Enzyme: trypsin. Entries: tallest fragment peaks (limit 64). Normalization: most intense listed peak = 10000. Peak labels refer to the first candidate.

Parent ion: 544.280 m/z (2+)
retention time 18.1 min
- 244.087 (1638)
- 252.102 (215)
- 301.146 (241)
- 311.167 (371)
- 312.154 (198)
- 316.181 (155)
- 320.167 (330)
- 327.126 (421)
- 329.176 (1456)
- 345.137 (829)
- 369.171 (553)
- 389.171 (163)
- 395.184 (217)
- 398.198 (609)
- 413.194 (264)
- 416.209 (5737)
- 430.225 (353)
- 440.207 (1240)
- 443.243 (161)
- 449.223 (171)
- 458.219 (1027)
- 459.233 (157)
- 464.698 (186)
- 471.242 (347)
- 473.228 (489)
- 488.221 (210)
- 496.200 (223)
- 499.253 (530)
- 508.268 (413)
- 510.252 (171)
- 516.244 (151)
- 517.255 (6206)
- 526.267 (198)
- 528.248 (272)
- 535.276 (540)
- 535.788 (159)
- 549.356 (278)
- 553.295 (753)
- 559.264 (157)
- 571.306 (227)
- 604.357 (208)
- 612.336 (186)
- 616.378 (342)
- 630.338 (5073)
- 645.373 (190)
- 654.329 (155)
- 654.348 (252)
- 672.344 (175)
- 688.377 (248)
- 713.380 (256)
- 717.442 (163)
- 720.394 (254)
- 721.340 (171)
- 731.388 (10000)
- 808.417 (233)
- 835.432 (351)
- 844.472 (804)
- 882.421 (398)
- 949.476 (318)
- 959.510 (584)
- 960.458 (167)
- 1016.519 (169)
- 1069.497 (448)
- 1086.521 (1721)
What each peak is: 416.209 = y4; 517.255 = y5 +T; 630.338 = y6 +I; 731.388 = y7 +T; 844.472 = y8 +I; 959.510 = y9 +D; 1016.519 = y10 +G; 244.087 = b3 +AGD; 458.219 = b5 +IT; 571.306 = b6 +I; 672.344 = b7 +T; 301.146 = y3-H2O; 398.198 = y4-H2O; 499.253 = y5-H2O; 612.336 = y6-H2O; 713.380 = y7-H2O; 471.242 = y9-H2O++; 440.207 = b5-H2O; 553.295 = b6-H2O; 654.348 = b7-H2O; 430.225 = a5; 535.276 = prec-H2O++; 316.181 = internal-TIT; 443.243 = internal-DITI
Candidate sequences:
#1 AGDITITPDGK (confidence 0.99)
Calculated monoisotopic mass: 1086.5557 Da | Explained intensity: 73% | Cleavages seen: 7 of 10 | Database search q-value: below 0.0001 | Observed mass: 1086.545 Da | Order not fixed by the main ion series: P8-K11